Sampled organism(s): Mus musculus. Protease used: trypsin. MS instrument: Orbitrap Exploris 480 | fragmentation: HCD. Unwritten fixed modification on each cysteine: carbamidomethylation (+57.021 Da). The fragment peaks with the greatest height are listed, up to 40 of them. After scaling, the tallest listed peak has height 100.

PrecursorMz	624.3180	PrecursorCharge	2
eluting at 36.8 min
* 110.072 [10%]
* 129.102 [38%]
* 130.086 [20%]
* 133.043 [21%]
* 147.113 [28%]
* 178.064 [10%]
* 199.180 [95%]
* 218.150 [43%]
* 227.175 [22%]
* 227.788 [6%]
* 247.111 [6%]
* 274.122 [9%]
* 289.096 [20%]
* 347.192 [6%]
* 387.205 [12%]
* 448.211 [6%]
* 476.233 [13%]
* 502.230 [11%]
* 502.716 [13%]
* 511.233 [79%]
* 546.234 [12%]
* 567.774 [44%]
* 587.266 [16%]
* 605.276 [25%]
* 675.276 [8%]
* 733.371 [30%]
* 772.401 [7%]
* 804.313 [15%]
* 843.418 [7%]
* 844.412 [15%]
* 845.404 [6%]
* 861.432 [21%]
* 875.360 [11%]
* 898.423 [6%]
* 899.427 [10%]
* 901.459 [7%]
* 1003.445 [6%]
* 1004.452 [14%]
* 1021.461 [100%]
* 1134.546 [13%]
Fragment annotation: 147.113 y1 +K | 218.150 y2 +A | 347.192 y3 +E | 476.233 y4 +E | 605.276 y5 +E | 733.371 y6 +K | 861.432 y7 +Q | 1021.461 y8 +C | 511.233 y8^2 | 1134.546 y9 +I | 567.774 y9^2 | 227.175 b2 +II | 387.205 b3 +C | 772.401 b6 +QKE | 129.102 y1-H2O | 130.086 y1-NH3 | 587.266 y5-H2O | 843.418 y7-H2O | 1003.445 y8-H2O | 502.230 y8-H2O^2 | 502.716 y8-NH3^2 | 199.180 a2 | 274.122 internal IC | 289.096 internal CQ | 546.234 internal CQKE | 133.043 immonium C(cam)
First choice: IICQKEEEAK (99%)
Modifications: only the fixed ones
Formula: C52H90N14O19S
Theoretical neutral mass: 1246.6227 Da
Precursor error: -1.0 ppm
Matched intensity: 85%
Cleavages seen: 9 of 9
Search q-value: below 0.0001
Measured neutral mass: 1246.621 Da